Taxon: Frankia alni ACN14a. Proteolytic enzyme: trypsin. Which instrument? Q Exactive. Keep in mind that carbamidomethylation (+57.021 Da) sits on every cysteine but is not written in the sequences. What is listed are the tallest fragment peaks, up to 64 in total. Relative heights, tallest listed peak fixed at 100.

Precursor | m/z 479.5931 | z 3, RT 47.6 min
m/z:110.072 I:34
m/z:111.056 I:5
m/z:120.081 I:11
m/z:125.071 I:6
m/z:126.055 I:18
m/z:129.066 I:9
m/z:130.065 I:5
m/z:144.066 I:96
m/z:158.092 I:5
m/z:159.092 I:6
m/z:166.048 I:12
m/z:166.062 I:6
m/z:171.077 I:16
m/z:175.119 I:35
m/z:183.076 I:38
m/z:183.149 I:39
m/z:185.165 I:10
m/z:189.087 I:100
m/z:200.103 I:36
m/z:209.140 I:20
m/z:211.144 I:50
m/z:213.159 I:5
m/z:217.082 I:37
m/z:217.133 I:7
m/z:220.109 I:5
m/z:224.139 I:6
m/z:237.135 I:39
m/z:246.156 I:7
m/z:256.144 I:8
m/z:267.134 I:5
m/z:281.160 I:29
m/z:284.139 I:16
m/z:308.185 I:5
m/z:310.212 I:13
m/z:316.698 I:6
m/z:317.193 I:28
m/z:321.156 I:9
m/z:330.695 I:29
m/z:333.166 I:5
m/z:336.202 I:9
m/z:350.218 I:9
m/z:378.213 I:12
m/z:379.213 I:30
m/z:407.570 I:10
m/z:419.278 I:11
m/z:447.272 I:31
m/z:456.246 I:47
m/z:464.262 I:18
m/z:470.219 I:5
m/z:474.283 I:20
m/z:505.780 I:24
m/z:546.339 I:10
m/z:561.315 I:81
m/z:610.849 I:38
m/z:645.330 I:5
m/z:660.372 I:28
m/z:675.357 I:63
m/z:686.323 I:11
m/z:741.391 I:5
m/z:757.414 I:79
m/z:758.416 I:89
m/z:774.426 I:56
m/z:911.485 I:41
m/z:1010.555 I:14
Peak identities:
175.119,y1 +R
246.156,y2 +A
317.193,y3 +A
464.262,y4 +F
561.315,y5 +P
281.160,y5++
675.357,y6 +N
774.426,y7 +V
911.485,y8 +H
456.246,y8++
1010.555,y9 +V
505.780,y9++
610.849,y11++ +PL
407.570,y11+++
217.082,b2 +DT
158.092,y1-NH3
645.330,b6-H2O
189.087,a2
183.149,PL-CO internal
185.165,LV-CO internal
209.140,VH-CO internal
211.144,PL internal
213.159,LV internal
237.135,VH internal
310.212,PLV internal
336.202,VHV internal
350.218,LVH internal
447.272,PLVH internal
546.339,PLVHV internal
110.072,imm. H
120.081,imm. F
What it could be:
  DTPLVHVNPFAAR - very strong
Mods: none
Molecular formula: C65H101N19O18
Monoisotopic mass: 1435.7572 Da
Error: +0.2 ppm
Intensity explained: 59%
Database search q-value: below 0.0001
Measured neutral mass: 1435.757 Da
Residues whose order the peaks leave open: D1-T2, P3-L4